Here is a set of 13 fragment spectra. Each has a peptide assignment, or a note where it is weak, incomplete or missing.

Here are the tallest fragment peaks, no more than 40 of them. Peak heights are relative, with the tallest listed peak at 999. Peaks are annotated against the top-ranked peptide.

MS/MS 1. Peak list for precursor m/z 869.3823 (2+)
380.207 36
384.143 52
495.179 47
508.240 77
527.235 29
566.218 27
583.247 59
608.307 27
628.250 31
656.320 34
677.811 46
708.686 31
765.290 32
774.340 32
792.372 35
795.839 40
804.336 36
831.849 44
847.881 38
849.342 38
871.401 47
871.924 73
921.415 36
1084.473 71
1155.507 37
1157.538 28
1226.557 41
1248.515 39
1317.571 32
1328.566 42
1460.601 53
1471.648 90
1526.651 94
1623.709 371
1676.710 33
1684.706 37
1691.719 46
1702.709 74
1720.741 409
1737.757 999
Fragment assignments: 508.240: y4, 792.372: y6, 921.415: y7, 1084.473: y8, 1155.507: y9, 1226.557: y10, 677.811: y11++, 1526.651: y13, 1623.709: y14, 583.247: b6, 1460.601: b13, 495.179: b5-NH3, 566.218: b6-NH3, 1737.757: prec
Leading candidate: NPGN(+0.98)QAAYEHFETMK (prob. 95%)
Monoisotopic mass: 1736.7464 Da | Backbone bonds with an ion: 10 of 14 | From protein: Vinculin (Vcl, Q64727) | Residues: 685-699 | Species: Mus musculus | Order not fixed by the main ion series: G3-N4, H10-F11, E12-T13, M14-K15

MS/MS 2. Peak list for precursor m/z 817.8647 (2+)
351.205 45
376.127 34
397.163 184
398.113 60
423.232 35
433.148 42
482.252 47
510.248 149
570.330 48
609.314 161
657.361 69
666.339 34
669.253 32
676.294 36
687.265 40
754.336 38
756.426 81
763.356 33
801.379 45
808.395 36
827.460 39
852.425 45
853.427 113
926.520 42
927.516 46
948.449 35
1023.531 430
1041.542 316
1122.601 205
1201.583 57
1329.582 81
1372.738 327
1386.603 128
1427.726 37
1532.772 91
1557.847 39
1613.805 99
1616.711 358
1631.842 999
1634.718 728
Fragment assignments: 351.205: y3, 801.379: y7, 948.449: y8, 1329.582: y11, 1386.603: y12, 1634.718: prec
Leading candidate: TFGHDEFSSFEFGK (prob. 80%)

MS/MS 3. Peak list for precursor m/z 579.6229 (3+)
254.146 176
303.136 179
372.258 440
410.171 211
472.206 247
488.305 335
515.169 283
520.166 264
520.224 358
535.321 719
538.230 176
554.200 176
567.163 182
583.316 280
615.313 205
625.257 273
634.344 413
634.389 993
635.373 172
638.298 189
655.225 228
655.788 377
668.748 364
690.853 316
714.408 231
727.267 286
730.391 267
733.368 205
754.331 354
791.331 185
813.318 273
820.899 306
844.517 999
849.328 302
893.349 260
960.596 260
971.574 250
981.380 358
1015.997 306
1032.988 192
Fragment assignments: 372.258: y3, 535.321: y4, 634.389: y5, 844.517: y7, 472.206: b4, 893.349: b7
Leading candidate: ELDNFC(+57.02)NPIVYKPK (prob. 70%)

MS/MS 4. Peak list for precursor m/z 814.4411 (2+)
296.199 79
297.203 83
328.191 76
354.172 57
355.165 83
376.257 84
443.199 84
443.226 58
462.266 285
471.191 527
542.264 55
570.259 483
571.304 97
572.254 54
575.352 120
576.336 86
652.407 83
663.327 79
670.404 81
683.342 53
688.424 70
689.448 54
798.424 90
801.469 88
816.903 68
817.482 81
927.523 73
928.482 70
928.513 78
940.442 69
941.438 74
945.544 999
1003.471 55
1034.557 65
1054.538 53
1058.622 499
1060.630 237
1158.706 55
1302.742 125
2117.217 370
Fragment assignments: 462.266: y4, 575.352: y5, 817.482: y7, 945.544: y8, 1058.622: y9, 471.191: b4, 570.259: b5, 683.342: b6, 940.442: b8, 927.523: y8-H2O, 928.513: y8-NH3, 542.264: a5, 941.438: b8 isotope
Leading candidate: C(+39.99)VDLVIQELISTVR (prob. 70%)

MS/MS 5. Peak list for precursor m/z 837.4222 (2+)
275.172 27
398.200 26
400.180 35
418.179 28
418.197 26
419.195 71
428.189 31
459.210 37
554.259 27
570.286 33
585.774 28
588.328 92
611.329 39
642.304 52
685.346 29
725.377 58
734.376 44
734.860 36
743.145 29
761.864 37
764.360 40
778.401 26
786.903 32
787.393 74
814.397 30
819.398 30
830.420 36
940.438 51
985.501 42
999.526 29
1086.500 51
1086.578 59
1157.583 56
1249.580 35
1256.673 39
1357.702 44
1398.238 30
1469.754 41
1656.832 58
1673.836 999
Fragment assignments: 275.172: y2, 588.328: y5, 985.501: y8, 1157.583: y10, 1256.673: y11, 1357.702: y12, 786.903: y14++, 418.197: b4, 1086.500: b10, 734.376: y13-H2O++, 734.860: y13-NH3++, 400.180: b4-H2O, 570.286: b6-H2O, 819.398: b8-NH3, 1673.836: prec
Leading candidate: TSQTVATFLDELAQK and a sodium ion in place of a proton (+21.982 Da), position not fixed by the fragments (prob. 90%)
From protein: Thimet oligopeptidase (Thop1, Q8C1A5) | Residues: 287-301 | Species: Mus musculus

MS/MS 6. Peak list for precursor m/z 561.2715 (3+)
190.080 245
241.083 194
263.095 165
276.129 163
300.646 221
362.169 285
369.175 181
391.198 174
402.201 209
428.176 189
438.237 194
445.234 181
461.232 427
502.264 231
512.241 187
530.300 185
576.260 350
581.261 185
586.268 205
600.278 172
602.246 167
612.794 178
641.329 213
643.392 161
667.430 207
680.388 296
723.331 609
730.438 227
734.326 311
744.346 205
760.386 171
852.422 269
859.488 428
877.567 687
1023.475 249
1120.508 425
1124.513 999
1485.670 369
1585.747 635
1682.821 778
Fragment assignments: 461.232: y4, 576.260: y5, 723.331: y6, 362.169: y6++, 1023.475: y9, 512.241: y9++, 1124.513: y10, 1485.670: y13, 641.329: b6-H2O, 391.198: internal DKF
Leading candidate: PVDFVTGDKFDENAK (prob. 90%)
Monoisotopic mass: 1680.7995 Da | Backbone bonds with an ion: 6 of 14 | From protein: Phosphoglycerate kinase 2 (Pgk2, P09041) | Residues: 283-297 | Species: Mus musculus | Order not fixed by the main ion series: P1-V2, D3-V5, G7-K9, E12-K15

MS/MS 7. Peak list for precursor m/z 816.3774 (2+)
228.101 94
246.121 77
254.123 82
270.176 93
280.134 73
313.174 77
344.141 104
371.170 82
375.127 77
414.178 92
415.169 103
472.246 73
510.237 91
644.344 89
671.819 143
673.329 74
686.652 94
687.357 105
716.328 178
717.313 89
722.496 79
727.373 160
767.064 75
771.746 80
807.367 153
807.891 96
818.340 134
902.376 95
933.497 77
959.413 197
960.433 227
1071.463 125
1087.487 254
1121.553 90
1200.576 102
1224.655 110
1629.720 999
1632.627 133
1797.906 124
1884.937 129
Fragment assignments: 716.328: y5, 959.413: y7, 1087.487: y8, 1200.576: y9, 673.329: b6, 414.178: b4-H2O, 246.121: a2, 807.367: prec-H2O++
Leading candidate: WSSAIQGWYNEYK (prob. 90%)
Monoisotopic mass: 1630.7416 Da | Backbone bonds with an ion: 4 of 12 | From protein: Cysteine-rich secretory protein 1 (Crisp1, Q03401) | Residues: 109-121 | Species: Mus musculus | Order not fixed by the main ion series: W1-A4, G7-W8, Y9-K13

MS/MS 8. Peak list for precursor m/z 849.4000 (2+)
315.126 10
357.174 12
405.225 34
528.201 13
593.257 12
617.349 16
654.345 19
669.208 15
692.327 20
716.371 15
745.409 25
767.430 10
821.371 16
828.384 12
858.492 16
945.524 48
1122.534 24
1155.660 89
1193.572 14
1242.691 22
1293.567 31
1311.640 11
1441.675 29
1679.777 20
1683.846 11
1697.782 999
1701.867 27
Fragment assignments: -
Leading candidate: not identified

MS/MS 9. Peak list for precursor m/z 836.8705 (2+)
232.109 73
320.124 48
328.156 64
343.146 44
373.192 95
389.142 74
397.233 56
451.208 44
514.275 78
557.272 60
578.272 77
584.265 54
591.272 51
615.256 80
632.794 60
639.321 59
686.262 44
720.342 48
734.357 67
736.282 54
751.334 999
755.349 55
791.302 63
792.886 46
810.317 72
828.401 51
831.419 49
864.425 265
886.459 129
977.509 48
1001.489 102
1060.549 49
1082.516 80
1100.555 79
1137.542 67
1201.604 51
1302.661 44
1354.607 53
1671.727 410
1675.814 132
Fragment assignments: 328.156: y3, 751.334: y6, 864.425: y7, 977.509: y8, 1137.542: y9, 320.124: b3, 389.142: b4-H2O, 791.302: b7-H2O
Leading candidate: TMSSEC(+57.02)LLPYYTAH (prob. 90%)
Monoisotopic mass: 1671.7273 Da | Backbone bonds with an ion: 6 of 13 | From protein: Golgi-associated RAB2B interactor protein 3 (Garin3, Q5STT6) | Residues: 7-20 | Species: Mus musculus | Order not fixed by the main ion series: T1-S3, S4-E5, P9-Y11, T12-H14

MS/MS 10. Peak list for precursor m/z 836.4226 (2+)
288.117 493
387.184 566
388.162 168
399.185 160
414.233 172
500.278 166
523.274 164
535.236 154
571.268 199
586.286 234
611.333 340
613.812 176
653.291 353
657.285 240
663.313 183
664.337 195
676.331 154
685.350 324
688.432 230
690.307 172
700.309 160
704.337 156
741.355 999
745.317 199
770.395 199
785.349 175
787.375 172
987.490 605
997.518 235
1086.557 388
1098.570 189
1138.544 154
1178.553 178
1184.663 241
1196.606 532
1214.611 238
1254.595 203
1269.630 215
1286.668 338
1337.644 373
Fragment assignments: 741.355: y7, 987.490: y9, 1086.557: y10, 1214.611: y11, 288.117: b3, 387.184: b4, 586.286: b6, 685.350: b7, 1254.595: b12, 1196.606: y11-H2O
Leading candidate: SEAVAQVFVHGESLQA (prob. 90%)
Monoisotopic mass: 1670.8264 Da | Backbone bonds with an ion: 7 of 15 | From protein: Long-chain-fatty-acid--CoA ligase 1 (Acsl1, P41216) | Residues: 581-596 | Species: Mus musculus | Order not fixed by the main ion series: S1-A3, F8-V9, H10-E12, S13-A16

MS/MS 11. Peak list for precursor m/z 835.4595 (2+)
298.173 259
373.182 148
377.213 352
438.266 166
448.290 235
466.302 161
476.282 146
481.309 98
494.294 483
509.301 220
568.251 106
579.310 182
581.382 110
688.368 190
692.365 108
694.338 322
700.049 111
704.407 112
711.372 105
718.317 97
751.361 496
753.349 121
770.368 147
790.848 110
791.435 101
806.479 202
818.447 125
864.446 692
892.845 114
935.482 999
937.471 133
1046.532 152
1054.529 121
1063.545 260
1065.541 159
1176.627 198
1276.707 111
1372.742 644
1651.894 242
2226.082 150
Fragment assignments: 579.310: y5, 694.338: y6, 751.361: y7, 864.446: y8, 935.482: y9, 1063.545: y10, 1176.627: y11, 1372.742: y13, 298.173: b3, 494.294: b5, 806.479: b8, 377.213: b4-H2O, 476.282: b5-H2O, 466.302: a5
Leading candidate: (+26.02)-LGTPVLQALGDGDFIK (prob. 90%)
Monoisotopic mass: 1668.9087 Da | Backbone bonds with an ion: 8 of 15 | From protein: Phosphoenolpyruvate carboxykinase [GTP], mitochondrial (Pck2, Q8BH04) | Residues: 194-209 | Species: Mus musculus | Order not fixed by the main ion series: L1-T3, P4-V5, G12-K16

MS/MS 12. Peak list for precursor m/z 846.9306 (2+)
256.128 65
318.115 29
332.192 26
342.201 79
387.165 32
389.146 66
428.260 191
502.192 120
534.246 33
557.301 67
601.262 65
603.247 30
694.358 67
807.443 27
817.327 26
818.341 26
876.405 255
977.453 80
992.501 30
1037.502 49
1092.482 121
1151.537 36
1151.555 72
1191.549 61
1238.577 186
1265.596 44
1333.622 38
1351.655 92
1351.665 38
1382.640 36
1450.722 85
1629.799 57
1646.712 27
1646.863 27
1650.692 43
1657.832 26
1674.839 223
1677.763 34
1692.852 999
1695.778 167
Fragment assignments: 428.260: y4, 557.301: y5, 694.358: y6, 807.443: y7, 1037.502: y9, 1151.537: y10, 1238.577: y11, 1351.655: y12, 1450.722: y13, 342.201: b3, 1265.596: b11, 1692.852: prec
Leading candidate: ELVLSNN(+0.98)DLHEPGVR (prob. 90%)
Monoisotopic mass: 1691.8479 Da | Backbone bonds with an ion: 9 of 14 | From protein: Ribonuclease inhibitor (Rnh1, Q91VI7) | Residues: 169-183 | Species: Mus musculus | Order not fixed by the main ion series: E1-L2, N7-D8, P12-R15

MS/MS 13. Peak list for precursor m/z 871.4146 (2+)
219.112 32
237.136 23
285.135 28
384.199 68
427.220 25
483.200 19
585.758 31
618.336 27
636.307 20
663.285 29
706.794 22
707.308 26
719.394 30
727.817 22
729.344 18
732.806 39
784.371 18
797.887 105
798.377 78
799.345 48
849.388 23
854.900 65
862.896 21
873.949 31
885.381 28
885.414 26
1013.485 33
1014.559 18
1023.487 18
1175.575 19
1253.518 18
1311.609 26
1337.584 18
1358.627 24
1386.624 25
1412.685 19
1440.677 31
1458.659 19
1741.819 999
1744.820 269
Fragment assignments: -
Leading candidate: unassigned

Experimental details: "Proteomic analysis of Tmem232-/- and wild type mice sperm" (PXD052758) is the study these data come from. Species of origin: Mus musculus. The proteins had been digested by trypsin. Run on timsTOF Pro. Fragment m/z values are singly charged equivalents where a charge could be assigned, and as recorded otherwise.